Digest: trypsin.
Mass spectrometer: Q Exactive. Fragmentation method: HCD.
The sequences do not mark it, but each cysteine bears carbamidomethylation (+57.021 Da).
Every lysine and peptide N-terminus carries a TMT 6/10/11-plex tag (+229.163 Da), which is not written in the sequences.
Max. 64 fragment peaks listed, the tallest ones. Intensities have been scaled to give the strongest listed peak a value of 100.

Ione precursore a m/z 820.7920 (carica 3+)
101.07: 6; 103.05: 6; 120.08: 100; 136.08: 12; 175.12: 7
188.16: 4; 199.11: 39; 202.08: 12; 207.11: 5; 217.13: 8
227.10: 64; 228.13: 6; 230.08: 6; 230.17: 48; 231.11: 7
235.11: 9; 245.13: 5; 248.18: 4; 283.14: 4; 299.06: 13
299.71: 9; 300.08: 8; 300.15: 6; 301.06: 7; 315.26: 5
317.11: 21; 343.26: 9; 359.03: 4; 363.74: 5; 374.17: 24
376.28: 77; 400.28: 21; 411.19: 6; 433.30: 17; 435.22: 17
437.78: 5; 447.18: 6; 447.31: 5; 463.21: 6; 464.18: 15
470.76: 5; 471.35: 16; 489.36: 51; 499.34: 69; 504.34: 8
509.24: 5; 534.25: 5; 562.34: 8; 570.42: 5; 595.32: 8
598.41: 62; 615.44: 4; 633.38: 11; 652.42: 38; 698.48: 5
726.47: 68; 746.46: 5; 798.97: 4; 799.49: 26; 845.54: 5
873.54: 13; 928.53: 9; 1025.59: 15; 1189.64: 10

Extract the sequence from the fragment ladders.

The 3+ precursor ion, m/z 820.7920, has neutral mass 2459.354 Da.

y series from the C-terminal end, starting value H2O + H+ (19.018):
y1 376.28: +357.26 = K(+229.16)
y2 489.36: +113.08 = L/I
y3 652.42: +163.06 = Y
y4 799.49: +147.07 = F
y5 928.53: +129.04 = E
y6 1025.59: +97.06 = P
What remains between the final y ion and the whole peptide (MH+)? 1434.77 = a gap, not read here

b series, N-terminal residue first, counted from a proton (1.007):
b1 343.26: +342.25 = L/I with the terminal +229.16
b2 400.28: +57.02 = G
b3 499.34: +99.06 = V
b4 598.41: +99.07 = V
b5 726.47: +128.06 = Q
b6 873.54: +147.07 = F
b? 1189.64: +316.10 = a gap, not read here

The complement of y 1025.59 lies 246.14 from b 1189.64: a gap consistent with F + V

Combined: LGVVQF[316.10 Da][246.14 Da]PEFYLK. These steps give only the mass of each gap. Mass does not tell L from I, so L stands for either.

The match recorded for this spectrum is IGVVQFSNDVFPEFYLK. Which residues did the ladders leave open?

- SND: calculated 316.102, observed 316.10
- VF: calculated 246.137, observed 246.14
Calculated mass 2459.351 Da; observed 2459.354 Da.

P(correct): 0.99
Matched peaks: 376.28 (y(1)), 489.36 (y(2)), 652.42 (y(3)), 799.49 (y(4)), 928.53 (y(5)), 1025.59 (y(6)), 343.26 (b(1)), 400.28 (b(2)), 499.34 (b(3)), 598.41 (b(4)), 726.47 (b(5)), 873.54 (b(6)), 1189.64 (b(9)), 315.26 (a(1)), 471.35 (a(3)), 570.42 (a(4)), 698.48 (a(5)), 845.54 (a(6)), 199.11 (PE-28 internal), 202.08 (SN internal), 207.11 (FS-28 internal), 217.13 (FP-28 internal), 227.10 (PE internal), 228.13 (VQ internal), 230.08 (ND internal), 235.11 (FS internal), 245.13 (FP internal), 317.11 (SND internal), 374.17 (FPE internal), 464.18 (FSND internal), 101.07 (imm(Q)), 120.08 (imm(F)), 136.08 (imm(Y)), 230.17 (intact tag)